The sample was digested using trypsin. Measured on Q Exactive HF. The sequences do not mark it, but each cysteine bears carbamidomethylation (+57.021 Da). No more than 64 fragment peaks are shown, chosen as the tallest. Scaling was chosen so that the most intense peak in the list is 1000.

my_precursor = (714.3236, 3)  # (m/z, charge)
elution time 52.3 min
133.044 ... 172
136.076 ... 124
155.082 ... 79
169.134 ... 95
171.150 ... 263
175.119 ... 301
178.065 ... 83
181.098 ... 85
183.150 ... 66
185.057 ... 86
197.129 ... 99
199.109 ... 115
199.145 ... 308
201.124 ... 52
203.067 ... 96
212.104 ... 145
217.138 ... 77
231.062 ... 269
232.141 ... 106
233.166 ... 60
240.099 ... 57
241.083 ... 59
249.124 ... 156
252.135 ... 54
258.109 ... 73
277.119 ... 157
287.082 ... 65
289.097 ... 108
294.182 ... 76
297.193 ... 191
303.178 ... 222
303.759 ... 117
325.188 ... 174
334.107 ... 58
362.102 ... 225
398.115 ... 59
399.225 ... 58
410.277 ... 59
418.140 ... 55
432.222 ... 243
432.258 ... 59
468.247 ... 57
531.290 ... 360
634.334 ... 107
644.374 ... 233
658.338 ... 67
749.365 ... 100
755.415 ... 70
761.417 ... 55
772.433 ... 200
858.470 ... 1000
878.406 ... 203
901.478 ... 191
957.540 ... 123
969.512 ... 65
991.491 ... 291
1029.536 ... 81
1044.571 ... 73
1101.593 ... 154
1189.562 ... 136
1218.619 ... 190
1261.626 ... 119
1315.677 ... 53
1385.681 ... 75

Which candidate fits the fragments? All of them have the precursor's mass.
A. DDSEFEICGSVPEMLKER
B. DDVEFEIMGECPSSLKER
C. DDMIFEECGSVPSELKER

C: DDMIFEECGSVPSELKER.

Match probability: 0.99
Fragment matches:
imm. C(cam)	133.044
y1	175.119
a2	203.067
b2	231.062
a3	334.107
b3	362.102
y3	432.258
y6	761.417
y7	858.470
y8	957.540
y9	1044.571
y10	1101.593
y11	1261.626
Apparently also in the isolation window: IPGGIIEDSCVLR [z=2] - b4 325.188, y5 634.334, y6 749.365, y7 878.406, y8 991.491, y11 1218.619, y12 1315.677